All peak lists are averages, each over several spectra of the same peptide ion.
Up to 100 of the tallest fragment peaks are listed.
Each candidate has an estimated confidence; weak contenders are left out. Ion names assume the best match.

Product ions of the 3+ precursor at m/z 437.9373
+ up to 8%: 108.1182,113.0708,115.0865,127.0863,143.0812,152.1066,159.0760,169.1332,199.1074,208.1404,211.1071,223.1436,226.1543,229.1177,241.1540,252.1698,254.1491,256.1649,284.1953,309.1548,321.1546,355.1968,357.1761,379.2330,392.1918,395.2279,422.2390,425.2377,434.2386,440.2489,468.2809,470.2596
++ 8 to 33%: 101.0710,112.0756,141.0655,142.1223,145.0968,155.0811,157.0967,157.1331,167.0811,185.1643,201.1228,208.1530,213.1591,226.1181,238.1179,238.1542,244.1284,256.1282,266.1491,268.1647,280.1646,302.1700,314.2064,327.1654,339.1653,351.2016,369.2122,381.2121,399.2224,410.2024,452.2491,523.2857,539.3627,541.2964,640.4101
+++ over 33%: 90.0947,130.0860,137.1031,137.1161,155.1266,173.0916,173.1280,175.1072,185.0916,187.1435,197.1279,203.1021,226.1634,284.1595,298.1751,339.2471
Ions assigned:
m/z 155.13: y1
m/z 226.16: y2
m/z 339.25: y3
m/z 539.36: y5
m/z 640.41: y6
m/z 203.10: b2
m/z 137.12: y1-H2O
m/z 208.15: y2-H2O
m/z 185.09: b2-H2O
m/z 298.18: b3-H2O
m/z 399.22: b4-H2O
m/z 470.26: b5-H2O
m/z 541.30: b6-H2O
m/z 175.11: a2
m/z 226.12: internal-TAA-H2O
m/z 244.13: internal-TAA
m/z 256.16: internal-AAI
m/z 284.16: internal-TTV-H2O
m/z 284.20: internal-VLA
m/z 302.17: internal-TTV
m/z 314.21: internal-TVL
ID: TTLTAAITTVLAK(+8.01)
ID confidence: 0.99
Other candidates: none found
Calculated mass: 1310.7901 Da; Explained intensity: 44%; Order not fixed by the main ion series: L3-I7, T9-V10

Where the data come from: Material from Escherichia coli was analysed. Method used for fragmentation: HCD.